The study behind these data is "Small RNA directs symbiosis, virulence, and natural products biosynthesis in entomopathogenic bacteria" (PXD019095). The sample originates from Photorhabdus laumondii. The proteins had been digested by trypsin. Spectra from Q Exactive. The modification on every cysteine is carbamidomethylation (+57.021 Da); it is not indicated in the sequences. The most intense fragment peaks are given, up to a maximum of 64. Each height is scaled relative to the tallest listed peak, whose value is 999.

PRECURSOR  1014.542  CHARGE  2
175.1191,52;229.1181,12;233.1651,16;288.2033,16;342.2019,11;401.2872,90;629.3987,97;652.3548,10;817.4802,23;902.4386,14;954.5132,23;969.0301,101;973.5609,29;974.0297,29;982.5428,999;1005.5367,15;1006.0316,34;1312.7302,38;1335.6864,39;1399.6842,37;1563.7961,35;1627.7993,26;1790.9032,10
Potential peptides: {"M(ox)INANRPIMNLDLDLLR": "85%"}
Monoisotopic mass: 2027.0656 Da
Matched intensity: 85%
Cleavages seen: 5 of 16
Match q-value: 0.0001
Protein's organism: Photorhabdus laumondii
Explained peaks:
ion	m/z
y1 +R	175.1191
y2 +L	288.2033
y3 +L	401.2872
y5 +LD	629.3987
y11	1312.7302
b12	1399.6842
b14 +LD	1627.7993
b6-CH4SO	652.3548
b12-CH4SO	1335.6864
b14-CH4SO	1563.7961
parent-CH4SO(2+)	982.5428
parent-H2O(2+)	1005.5367
parent-NH3(2+)	1006.0316
internal LDL	342.2019